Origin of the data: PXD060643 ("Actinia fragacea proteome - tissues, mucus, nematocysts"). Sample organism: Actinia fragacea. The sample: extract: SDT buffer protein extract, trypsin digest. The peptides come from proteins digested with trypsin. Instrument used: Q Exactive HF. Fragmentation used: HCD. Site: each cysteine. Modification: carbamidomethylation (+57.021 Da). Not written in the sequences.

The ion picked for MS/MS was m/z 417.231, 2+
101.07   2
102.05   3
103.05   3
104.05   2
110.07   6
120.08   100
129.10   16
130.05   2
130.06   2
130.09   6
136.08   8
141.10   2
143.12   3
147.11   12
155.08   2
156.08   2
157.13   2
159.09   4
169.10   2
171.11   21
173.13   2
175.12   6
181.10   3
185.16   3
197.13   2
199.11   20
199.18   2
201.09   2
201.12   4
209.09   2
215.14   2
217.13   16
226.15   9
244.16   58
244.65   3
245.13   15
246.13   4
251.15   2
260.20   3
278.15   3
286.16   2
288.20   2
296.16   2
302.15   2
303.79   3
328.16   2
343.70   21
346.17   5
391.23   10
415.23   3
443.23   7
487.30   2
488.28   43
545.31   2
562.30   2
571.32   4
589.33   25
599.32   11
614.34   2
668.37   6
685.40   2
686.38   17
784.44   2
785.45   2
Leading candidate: FPTPFPK, probability 99%
PTMs: none
Share of listed intensity explained: 80%
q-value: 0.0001
Precursor neutral mass: 832.447 Da
Specificity: one end was not made by the enzyme
Order not shown by the fragments: none
Fragment ions: y(1)+ +K at 147.11; y(2)+ +P at 244.16; y(3)+ +F at 391.23; y(4)+ +P at 488.28; y(4)++ at 244.65; y(5)+ +T at 589.33; y(6)+ +P at 686.38; y(6)++ at 343.70; b(2)+ +FP at 245.13; b(3)+ +T at 346.17; b(4)+ +P at 443.23; y(1)-H2O+ at 129.10; y(1)-NH3+ at 130.09; y(2)-H2O+ at 226.15; y(5)-H2O+ at 571.32; y(5)-H2O++ at 286.16; y(6)-H2O+ at 668.37; b(3)-H2O+ at 328.16; a(2)+ at 217.13; a(4)+ at 415.23; internal PT-CO at 171.11; internal PT-H2O at 181.10; internal PT at 199.11; internal PTP-H2O at 278.15; internal PTP at 296.16; immonium F at 120.08